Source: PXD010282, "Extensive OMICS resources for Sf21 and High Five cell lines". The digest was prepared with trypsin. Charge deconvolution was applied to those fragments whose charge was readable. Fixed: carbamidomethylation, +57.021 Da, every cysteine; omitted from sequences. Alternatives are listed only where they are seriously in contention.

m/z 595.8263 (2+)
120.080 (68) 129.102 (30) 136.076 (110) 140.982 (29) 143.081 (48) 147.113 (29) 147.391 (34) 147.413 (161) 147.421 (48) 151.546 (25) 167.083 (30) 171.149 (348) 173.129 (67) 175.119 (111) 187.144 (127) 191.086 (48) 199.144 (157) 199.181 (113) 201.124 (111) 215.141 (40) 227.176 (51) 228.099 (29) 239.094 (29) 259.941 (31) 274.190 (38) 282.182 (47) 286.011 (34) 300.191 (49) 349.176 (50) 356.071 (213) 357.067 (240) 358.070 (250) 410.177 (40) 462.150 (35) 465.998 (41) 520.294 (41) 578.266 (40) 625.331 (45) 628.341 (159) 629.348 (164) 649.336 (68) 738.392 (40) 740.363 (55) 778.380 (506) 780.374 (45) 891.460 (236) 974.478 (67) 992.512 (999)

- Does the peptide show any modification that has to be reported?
  No.

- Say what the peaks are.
  y1	175.119
y4	520.294
y5	649.336
y6	778.380
y7	891.460
y8	992.512
b2	199.144
b3	300.191
b3-H2O	282.182
a2	171.149
internal VT-CO	173.129
internal TL-CO	187.144
internal VT	201.124
internal TL	215.141

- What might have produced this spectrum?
  VVTLEELTMR - secure, 99%

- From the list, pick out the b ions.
  b2 and b3.

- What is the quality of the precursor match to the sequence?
  With a calculated m/z of 595.8261, the error comes to +0.3 ppm.

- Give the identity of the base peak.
  At m/z 992.512: y8, corresponding to the last 8 residues (TLEELTMR), charge 1+.

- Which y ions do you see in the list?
  y1, y4, y5, y6, y7 and y8.